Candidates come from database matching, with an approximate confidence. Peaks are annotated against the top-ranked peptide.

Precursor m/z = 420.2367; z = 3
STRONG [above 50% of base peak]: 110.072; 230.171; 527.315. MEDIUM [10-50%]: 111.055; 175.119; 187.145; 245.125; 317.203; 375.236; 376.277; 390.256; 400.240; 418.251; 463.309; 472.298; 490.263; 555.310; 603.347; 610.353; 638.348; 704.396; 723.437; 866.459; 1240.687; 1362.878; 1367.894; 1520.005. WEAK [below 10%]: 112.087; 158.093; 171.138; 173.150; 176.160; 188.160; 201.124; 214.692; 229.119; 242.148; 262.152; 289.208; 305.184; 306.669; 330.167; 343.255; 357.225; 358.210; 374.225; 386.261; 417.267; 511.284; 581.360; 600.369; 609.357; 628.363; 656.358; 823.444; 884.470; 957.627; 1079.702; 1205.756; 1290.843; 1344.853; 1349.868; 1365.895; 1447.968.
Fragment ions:
* 110.072 = immonium H
* 112.087 = immonium R-NH3
* 158.093 = y1-NH3
* 175.119 = y1
* 201.124 = int. LS
* 229.119 = int. LD
* 230.171 = whole tag
* 245.125 = y2-NH3
* 262.152 = y2
* 289.208 = a1
* 317.203 = b1
* 330.167 = int. TLD
* 357.225 = y3-H2O
* 358.210 = y3-NH3
* 375.236 = y3
* 390.256 = a2
* 400.240 = b2-H2O
* 418.251 = b2
* 490.263 = y4
* 527.315 = a3
* 555.310 = b3
* 603.347 = y5
* 628.363 = a4
* 638.348 = b4-H2O
* 656.358 = b4
* 704.396 = y6
* 823.444 = y7-H2O
* 866.459 = b6-H2O
* 884.470 = b6
Possible peptides:
* [TMT6plex]-STHTLDLSR: confident
Precursor error: +0.2 ppm
Matched intensity: 63%
Bonds covered: 8 of 8
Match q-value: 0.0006
Taxon: Homo sapiens
Measured neutral mass: 1257.688 Da

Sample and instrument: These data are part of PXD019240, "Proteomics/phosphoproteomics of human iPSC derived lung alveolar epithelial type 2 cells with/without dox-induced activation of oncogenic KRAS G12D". Source organism: Homo sapiens. Sample details: strain: iPSC line with NKX2-1 GFP and SFTPC tdTomato reporters; material: iPSC-derived alveolar epithelial type 2 cells; genotype: doxycycline-inducible KRAS G12D in AAVS1; extract: whole proteome; tmt mix: doxycycline vs vehicle. enzyme=trypsin. Source instrument: Q Exactive HF-X. Multiply charged fragments may be listed at their singly charged m/z, since the data were charge-deconvoluted.